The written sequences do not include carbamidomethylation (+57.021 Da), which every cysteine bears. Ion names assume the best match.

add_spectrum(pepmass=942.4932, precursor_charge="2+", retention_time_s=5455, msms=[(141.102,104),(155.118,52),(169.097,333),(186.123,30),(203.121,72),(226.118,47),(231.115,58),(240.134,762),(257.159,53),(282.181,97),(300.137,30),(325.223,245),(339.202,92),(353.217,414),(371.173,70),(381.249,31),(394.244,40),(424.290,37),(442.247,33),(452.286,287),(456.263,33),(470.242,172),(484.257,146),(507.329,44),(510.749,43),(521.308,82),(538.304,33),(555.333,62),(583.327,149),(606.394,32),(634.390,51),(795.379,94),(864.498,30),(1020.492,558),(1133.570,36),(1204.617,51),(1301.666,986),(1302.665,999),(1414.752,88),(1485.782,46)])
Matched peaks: y6 (795.379) | y8 +PQ (1020.492) | y8++ (510.749) | y9 +I (1133.570) | y10 +A (1204.617) | y11 +P (1301.666) | y12 +L (1414.752) | y13 +A (1485.782) | b2 +VM (231.115) | b5 +PAA (470.242) | b6 +L (583.327) | b9 +PAI (864.498) | a2 (203.121) | a5 (442.247) | a6 (555.333) | internal PAA (240.134) | internal ALP (282.181) | internal MPA (300.137) | internal IPQ (339.202) | internal PAAL (353.217) | internal MPAA (371.173) | internal PAALPA (521.308) | y11 isotope (1302.665)
Assignment: VMPAALPAIPQPVCTYR (99%)
Mods: only the fixed ones
Elemental formula: C85H138N22O22S2
Precursor mass error: -4.2 ppm
Cleavages seen: 8 of 16
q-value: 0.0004
From protein: Lutropin/choriogonadotropin subunit beta (LHB, P08751)
Residues the ladder does not order: V1-M2, P3-A4, P10-Q11, P12-R17

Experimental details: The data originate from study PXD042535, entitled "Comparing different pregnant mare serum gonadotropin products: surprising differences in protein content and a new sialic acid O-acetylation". Sample from Equus caballus. Recorded for this sample: material: pregnant mare serum gonadotropin product; product: company D. Protein digestion was performed with trypsin. For these measurements the instrument was Q Exactive.